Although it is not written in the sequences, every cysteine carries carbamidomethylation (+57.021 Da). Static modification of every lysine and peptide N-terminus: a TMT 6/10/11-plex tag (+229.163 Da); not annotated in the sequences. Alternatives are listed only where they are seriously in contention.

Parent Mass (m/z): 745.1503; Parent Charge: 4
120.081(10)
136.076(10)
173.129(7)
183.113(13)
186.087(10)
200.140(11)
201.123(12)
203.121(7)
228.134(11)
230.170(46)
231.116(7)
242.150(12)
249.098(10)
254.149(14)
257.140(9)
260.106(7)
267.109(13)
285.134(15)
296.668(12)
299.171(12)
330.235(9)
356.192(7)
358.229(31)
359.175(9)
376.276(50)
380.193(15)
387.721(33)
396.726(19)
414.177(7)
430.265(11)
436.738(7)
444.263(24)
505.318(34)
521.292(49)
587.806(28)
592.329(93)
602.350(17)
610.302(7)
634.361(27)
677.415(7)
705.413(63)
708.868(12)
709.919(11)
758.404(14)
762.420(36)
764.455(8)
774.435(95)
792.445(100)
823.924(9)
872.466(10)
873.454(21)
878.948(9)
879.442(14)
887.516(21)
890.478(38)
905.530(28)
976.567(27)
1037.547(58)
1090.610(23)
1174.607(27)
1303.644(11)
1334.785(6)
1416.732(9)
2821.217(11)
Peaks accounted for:
y(1) 376.276
y(2) 505.318
y(3) 634.361
y(4) 762.420
y(5) 890.478
y(6) 1037.547
y(7) 1174.607
y(7)++ 587.806
y(8) 1303.644
y(9) 1416.732
y(9)++ 708.868
y(10)++ 758.404
y(11)++ 823.924
b(1) 358.229
b(2) 521.292
b(3) 592.329
b(4) 705.413
b(5) 792.445
b(6) 905.530
b(7) 976.567
b(8) 1090.610
y(5)-H2O 872.466
y(5)-NH3 873.454
y(5)-H2O++ 436.738
y(12)-H2O++ 878.948
y(12)-NH3++ 879.442
b(5)-H2O 774.435
b(6)-H2O 887.516
a(1) 330.235
a(4) 677.415
a(5) 764.455
int LS-CO 173.129
int LS-H2O 183.113
int AN 186.087
int NL-CO 200.140
int LS 201.123
int MV-CO 203.121
int NL 228.134
int MV 231.116
int LQ 242.150
int EH-H2O 249.098
int HF-CO 257.140
int QM 260.106
int EH 267.109
int HF 285.134
int LAN 299.171
int NLQ 356.192
int QMV 359.175
int LEH 380.193
int EHF 414.177
imm. F 120.081
imm. Y 136.076
tag ion 230.170
Proposed sequence: QYALSLANLQMVLEHFQQEEK (high)
Modifications: only the fixed ones
Elemental formula: C128[13C]8H215N31[15N]2O39S
Backbone bonds with an ion: 19 of 20
Protein match: Thyroid receptor-interacting protein 11 (TRIP11, Q15643)
Protein's organism: Homo sapiens
Measured neutral mass: 2976.572 Da
Order not shown by the fragments: L9-Q10

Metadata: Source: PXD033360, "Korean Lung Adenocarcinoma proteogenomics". The sample was taken from Homo sapiens. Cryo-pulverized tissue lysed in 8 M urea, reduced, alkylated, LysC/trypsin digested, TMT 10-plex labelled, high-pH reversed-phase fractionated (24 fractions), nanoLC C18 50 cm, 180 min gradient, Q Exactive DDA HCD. Recorded for this sample: material: lung tissue; clinical group: never-smoker lung adenocarcinoma without EGFR or ALK alteration; extract: tryptic peptides, high-pH reversed-phase fraction, global proteome; fraction: 17. The enzyme used for digestion was trypsin. For these measurements the instrument was Q Exactive and fragmentation was done by HCD.